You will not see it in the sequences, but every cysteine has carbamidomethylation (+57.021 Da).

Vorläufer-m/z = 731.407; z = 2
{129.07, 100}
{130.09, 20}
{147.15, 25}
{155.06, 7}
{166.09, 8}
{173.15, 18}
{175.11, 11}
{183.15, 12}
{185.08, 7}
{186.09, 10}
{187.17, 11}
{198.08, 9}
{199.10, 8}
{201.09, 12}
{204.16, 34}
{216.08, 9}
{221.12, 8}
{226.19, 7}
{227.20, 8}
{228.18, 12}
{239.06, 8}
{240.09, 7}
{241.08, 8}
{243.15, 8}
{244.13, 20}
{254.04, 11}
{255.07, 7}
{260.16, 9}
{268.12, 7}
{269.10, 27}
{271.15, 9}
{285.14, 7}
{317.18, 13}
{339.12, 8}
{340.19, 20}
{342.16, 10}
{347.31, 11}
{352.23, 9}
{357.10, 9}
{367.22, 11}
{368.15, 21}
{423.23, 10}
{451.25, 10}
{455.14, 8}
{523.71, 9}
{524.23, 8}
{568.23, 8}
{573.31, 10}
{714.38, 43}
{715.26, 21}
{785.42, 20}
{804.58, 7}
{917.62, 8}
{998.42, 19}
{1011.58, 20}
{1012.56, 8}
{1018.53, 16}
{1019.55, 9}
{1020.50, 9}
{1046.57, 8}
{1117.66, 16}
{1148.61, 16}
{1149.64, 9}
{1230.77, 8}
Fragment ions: y1-H2O+ = 129.07, y7+ = 714.38, y1+ = 147.15, y7+ 13C = 715.26, y8+ = 785.42, b10-H2O+ = 998.42, b2+ = 228.18, y3+ = 347.31, b8++ = 423.23, b3+ = 342.16, y10+ = 1019.55, y2+ = 260.16, y2-NH3+ = 243.15
Ranked matches:
* VKNTSFAPGNVSIK, very strong
Share of listed intensity explained: 34% | Backbone bonds with an ion: 9 of 13 | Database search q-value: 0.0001 | Source protein: Acetyl-coenzyme A synthetase (acs, Q8X5T5) | Location: 55-68 | Protein's organism: Escherichia coli | Order taken from the database: V1-K2, S5-F6, G9-V11

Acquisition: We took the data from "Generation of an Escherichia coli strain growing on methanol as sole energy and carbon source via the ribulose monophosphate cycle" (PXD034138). Sample organism: Escherichia coli. Experimental condition: material: cells. The proteins were cleaved with trypsin. What were the spectra measured on? Orbitrap Fusion Lumos. Fragments were measured at unit resolution, so match them within 0.5 m/z.